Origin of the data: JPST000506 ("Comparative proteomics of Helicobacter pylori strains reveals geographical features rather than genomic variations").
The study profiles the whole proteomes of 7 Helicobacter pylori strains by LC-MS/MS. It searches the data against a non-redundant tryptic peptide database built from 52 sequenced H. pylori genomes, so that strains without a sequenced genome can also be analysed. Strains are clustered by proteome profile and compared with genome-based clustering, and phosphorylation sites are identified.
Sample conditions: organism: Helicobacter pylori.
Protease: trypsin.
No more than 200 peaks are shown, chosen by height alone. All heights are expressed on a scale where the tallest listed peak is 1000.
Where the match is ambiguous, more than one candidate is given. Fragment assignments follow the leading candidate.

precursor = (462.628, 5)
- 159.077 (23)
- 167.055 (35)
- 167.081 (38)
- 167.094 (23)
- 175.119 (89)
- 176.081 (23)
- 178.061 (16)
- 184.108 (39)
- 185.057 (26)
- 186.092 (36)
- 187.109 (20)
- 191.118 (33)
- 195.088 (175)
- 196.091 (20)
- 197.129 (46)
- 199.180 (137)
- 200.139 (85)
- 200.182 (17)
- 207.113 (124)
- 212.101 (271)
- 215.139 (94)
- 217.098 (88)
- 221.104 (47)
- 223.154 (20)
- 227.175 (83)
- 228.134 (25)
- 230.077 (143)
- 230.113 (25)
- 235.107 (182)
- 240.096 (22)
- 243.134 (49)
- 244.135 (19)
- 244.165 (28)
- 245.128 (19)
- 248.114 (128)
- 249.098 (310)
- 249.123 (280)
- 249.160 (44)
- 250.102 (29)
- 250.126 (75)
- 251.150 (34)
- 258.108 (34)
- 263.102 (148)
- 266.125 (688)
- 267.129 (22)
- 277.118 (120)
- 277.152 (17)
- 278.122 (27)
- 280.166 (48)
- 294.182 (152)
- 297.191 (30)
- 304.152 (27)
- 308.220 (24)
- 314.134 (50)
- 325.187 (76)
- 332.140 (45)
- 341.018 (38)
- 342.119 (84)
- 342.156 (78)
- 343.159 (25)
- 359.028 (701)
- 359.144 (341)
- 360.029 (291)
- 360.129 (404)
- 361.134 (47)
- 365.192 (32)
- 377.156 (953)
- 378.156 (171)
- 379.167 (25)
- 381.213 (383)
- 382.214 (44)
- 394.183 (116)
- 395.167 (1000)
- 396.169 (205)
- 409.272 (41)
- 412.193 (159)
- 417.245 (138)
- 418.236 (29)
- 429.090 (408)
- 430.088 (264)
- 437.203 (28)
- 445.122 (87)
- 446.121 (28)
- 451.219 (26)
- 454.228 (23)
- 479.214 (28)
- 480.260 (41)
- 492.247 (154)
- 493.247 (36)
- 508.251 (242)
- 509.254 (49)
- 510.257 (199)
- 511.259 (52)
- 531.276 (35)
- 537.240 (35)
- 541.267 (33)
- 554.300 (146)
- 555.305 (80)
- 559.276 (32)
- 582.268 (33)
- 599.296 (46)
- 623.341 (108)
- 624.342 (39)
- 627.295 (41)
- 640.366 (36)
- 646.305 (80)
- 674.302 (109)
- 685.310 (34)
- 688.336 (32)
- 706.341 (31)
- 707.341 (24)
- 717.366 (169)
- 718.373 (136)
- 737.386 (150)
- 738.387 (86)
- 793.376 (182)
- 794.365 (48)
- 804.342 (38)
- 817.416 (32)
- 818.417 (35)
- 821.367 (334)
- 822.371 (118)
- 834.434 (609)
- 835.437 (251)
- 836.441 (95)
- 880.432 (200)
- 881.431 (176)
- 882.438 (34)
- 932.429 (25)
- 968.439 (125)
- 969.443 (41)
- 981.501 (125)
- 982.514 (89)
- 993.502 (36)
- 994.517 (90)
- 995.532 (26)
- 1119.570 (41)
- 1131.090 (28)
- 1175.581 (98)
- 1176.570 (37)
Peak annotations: 395.167 b3, 377.156 b3-H2O, 266.125 b2, 834.434 y7, 381.213 y3, 249.098 b2-NH3, 212.101 int(PN), 835.437 y7 isotope, 508.251 b4, 396.169 b3 isotope, 510.257 y4, 235.107 int(SF), 195.088 int(HG), 378.156 b3-H2O isotope, 492.247 y4-H2O, 294.182 y2, 737.386 y6, 263.102 int(FD), 230.077 int(DN), 248.114 b2-H2O, 981.501 y8, 207.113 int(SF-CO), 623.341 y5, 1175.581 y10, 836.441 y7 2nd isotope, 215.139 int(EI-CO), 217.098 int(SF-H2O), 738.387 y6 isotope, 200.139 int(NL-CO), 342.156 int(GHF), 325.187 int(PNI), 511.259 y4 isotope, 243.134 int(EI), 509.254 b4 isotope, 382.214 y3 isotope, 480.260 a4, 184.108 int(PN-CO), 624.342 y5 isotope, 493.247 y4-H2O isotope, 258.108 int(QE), 251.150 int(LH), 817.416 y7-NH3, 365.192 int(NLH), 250.102 b2-NH3 isotope, 479.214 int(HGHF), 228.134 int(NL), 343.159 int(DNL), 230.113 int(QE-CO), 454.228 int(PNIE), 167.094 int(HG-CO), 240.096 int(QE-H2O), 267.129 b2 isotope, 196.091 int(HG) isotope, 223.154 int(LH-CO), 245.128 int(FP), 244.135 int(EI) isotope, 277.152 y2-NH3
Leading candidate: HQEIFDNLHGHFPNIESFK
P(correct): 99%
Competing matches: n/a
Chemical formula: C106H149N29O30 | Calculated mass: 2308.1025 Da | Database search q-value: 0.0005 | Measured neutral mass: 2308.104 Da | Order taken from the database: H1-Q2, F5-H9, G10-H11, F18-K19
Another precursor seems to contribute: FELLYYHLER, 3+, precursor 461.58. Ions: 175.119 y1, 277.118 b2, 417.245 y3, 554.300 y4, 717.366 y5, 880.432 y6